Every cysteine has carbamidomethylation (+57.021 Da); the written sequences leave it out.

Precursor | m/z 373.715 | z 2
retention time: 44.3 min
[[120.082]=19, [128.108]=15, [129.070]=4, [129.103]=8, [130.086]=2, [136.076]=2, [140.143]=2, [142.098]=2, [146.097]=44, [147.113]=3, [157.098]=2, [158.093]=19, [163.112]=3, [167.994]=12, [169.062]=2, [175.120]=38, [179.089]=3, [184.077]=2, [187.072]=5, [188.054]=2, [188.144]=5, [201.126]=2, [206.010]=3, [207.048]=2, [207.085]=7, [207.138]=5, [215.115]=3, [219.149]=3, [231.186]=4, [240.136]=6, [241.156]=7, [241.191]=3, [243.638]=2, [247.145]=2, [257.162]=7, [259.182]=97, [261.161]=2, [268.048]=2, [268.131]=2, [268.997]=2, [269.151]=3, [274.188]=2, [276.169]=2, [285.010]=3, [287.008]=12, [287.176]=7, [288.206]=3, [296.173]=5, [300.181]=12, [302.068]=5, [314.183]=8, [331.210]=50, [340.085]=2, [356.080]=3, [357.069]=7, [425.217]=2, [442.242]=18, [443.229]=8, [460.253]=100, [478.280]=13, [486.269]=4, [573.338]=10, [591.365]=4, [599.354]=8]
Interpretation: KASEVGR - 0.60; alternatively something else - 0.40
What each peak is:
- 129.103: internal VG-CO
- 157.098: internal VG
- 158.093: y1-NH3
- 175.120: y1
- 215.115: y2-NH3
- 259.182: a3
- 287.176: b3
- 314.183: y3-NH3
- 331.210: y3
- 442.242: y4-H2O
- 443.229: y4-NH3
- 460.253: y4

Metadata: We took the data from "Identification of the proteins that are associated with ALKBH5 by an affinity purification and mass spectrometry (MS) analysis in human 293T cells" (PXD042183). The sample was obtained from Homo sapiens. Conditions of this sample: strain: HEK293T; material: nuclear extract; genotype: overexpression of HA-tagged ALKBH5; treatment: anti-HA affinity purification (bait HA-ALKBH5); medium: DMEM with 10% fetal bovine serum; extract: anti-HA immunoprecipitate, in-gel. Digestion protease: trypsin. Setup: Q Exactive, HCD.